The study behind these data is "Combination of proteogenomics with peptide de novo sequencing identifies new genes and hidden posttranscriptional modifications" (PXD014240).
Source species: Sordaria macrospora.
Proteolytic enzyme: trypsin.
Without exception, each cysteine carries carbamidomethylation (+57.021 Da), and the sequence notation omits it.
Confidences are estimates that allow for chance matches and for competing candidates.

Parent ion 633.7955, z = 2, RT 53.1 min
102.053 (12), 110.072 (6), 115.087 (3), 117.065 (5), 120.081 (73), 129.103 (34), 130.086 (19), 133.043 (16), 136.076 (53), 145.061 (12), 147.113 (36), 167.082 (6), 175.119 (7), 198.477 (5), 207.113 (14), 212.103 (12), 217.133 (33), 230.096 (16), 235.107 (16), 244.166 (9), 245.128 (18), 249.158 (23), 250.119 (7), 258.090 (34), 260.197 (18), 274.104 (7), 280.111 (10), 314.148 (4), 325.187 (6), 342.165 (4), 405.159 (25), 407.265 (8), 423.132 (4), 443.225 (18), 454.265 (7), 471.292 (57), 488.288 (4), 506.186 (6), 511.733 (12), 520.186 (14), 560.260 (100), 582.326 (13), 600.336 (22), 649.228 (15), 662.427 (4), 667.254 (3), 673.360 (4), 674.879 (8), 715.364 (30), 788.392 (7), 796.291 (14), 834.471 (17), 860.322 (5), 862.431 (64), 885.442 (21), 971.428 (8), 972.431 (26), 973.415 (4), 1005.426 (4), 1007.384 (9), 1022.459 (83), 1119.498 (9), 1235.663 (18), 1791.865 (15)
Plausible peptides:
1) FPCFDEPNLK (99%)
Monoisotopic mass: 1265.5751 Da; Precursor mass error: +1.1 ppm; Intensity explained: 67%; Bonds covered: 8 of 9; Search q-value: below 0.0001; From protein: Leukotriene A-4 hydrolase homolog (SMACR_09169, A0A8S9A0X3); Protein positions: 289-298; Taxon: Sordaria macrospora; Measured neutral mass: 1265.576 Da; Order taken from the database: P7-N8
Assignments:
y1 147.113
y2 260.197
y4 471.292
y5 600.336
y6 715.364
y7 862.431
y8 1022.459
y8 2+ 511.733
y9 2+ 560.260
b2 245.128
b3 405.159
b5 667.254
b6 796.291
b8 1007.384
y1-H2O 129.103
y1-NH3 130.086
y4-NH3 454.265
y5-H2O 582.326
y8-NH3 1005.426
a2 217.133
int PN 212.103
int PC-CO 230.096
int PC 258.090
int PNL 325.187
int CFD 423.132
int PCFD 520.186
int PCFDE 649.228
imm F 120.081
imm C(cam) 133.043